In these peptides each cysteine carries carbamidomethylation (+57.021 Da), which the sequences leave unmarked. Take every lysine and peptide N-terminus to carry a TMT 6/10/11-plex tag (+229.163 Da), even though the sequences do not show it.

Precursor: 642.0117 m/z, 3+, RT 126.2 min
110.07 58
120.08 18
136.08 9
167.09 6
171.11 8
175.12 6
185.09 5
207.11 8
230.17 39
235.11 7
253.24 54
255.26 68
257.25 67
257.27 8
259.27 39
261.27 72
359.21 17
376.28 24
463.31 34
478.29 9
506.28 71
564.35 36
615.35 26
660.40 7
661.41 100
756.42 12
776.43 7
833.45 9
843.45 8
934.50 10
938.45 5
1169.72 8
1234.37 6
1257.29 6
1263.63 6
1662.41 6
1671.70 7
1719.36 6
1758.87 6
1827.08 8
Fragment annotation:
immonium H 110.07
immonium F 120.08
int SF-28 207.11
cleaved tag 230.17
int SF 235.11
b1 359.21
y1 376.28
y2 463.31
a2 478.29
b2 506.28
y3 564.35
a3 615.35
y4 661.41
b4 756.42
y5 776.43
y6 833.45
b5 843.45
y7 934.50
b9 1263.63
Candidates:
1. EFHLSFTGDPTSK (prob. 99%)
Elemental formula: C82[13C]8H136N18[15N]2O26 | Monoisotopic mass: 1923.0144 Da | Mass error: -0.6 ppm | Matched intensity: 55% | Backbone bonds with an ion: 11 of 12 | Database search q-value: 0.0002 | Source protein: Template-activating factor I (MGAL_10B050557, A0A8B6DC85) | Residues: 150-162 | Neutral mass: 1923.013 Da | Residues the ladder does not order: H3-L4

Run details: Sample organism: Mytilus galloprovincialis. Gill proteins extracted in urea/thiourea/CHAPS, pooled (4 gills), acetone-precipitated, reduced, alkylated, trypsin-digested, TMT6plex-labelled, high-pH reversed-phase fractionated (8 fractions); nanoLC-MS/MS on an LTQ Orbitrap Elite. Sample details: run type: fraction series; material: gills; mixed conditions: control, solvent control (acetone) and TDCPP 10 µg/L at 7 and 28 days; extract: high pH reversed-phase peptide fraction; fraction: fraction 7. Enzymatic digestion was performed using trypsin. The peptides were measured on LTQ Orbitrap Elite.